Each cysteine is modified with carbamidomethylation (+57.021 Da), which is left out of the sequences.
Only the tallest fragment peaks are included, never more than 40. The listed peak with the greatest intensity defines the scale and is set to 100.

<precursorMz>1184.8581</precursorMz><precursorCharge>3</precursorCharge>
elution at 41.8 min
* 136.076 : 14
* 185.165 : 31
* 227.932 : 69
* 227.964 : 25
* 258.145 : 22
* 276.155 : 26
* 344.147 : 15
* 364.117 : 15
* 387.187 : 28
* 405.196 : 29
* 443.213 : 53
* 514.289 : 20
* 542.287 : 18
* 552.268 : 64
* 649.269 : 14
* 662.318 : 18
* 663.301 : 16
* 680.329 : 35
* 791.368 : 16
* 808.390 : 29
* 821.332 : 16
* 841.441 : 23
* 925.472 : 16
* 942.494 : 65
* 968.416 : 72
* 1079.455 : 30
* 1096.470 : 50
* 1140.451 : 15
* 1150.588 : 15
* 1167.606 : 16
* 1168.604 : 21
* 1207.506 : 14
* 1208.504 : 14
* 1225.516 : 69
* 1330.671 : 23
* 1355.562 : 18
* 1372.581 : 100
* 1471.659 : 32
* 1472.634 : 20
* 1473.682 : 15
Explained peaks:
| m/z | ion |
|---|---|
| 136.076 | immonium Y |
| 185.165 | a2 |
| 258.145 | y2-H2O |
| 276.155 | y2 |
| 344.147 | LDD internal |
| 364.117 | ESM[+15.9949] internal |
| 387.187 | y3-H2O |
| 405.196 | y3 |
| 443.213 | b4 |
| 514.289 | a5 |
| 542.287 | b5 |
| 552.268 | y4 |
| 649.269 | PQYME internal |
| 662.318 | y5-H2O |
| 663.301 | y5-NH3 |
| 680.329 | y5 |
| 791.368 | y6-NH3 |
| 808.390 | y6 |
| 841.441 | b8 |
| 925.472 | b9-NH3 |
| 942.494 | b9 |
| 968.416 | y7 |
| 1079.455 | y8-NH3 |
| 1096.470 | y8 |
| 1150.588 | b11-NH3 |
| 1167.606 | b11 |
| 1168.604 | b11 isotope |
| 1207.506 | y9-H2O |
| 1208.504 | y9-NH3 |
| 1225.516 | y9 |
| 1330.671 | b12 |
| 1355.562 | y10-NH3 |
| 1372.581 | y10 |
| 1471.659 | y11 |
Proposed peptides:
1) VLDDVGKNTPQYMESM[+15.9949]EQVFEQCQQFEEK - 55%
2) VLDDVGKNTPQYM[+15.9949]ESMEQVFEQCQQFEEK - 40%
The fragments leave the site open.
Neutral mass: 3551.552 Da

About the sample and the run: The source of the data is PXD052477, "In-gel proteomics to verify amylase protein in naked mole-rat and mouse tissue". The study's record names Mus musculus and Heterocephalus glaber. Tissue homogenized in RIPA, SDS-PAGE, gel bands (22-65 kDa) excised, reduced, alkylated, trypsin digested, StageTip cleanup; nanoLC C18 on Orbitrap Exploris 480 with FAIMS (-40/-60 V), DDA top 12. The sample: extract: in-gel tryptic digest. Proteins were digested with trypsin. Instrument and fragmentation method: Orbitrap Exploris 480, HCD.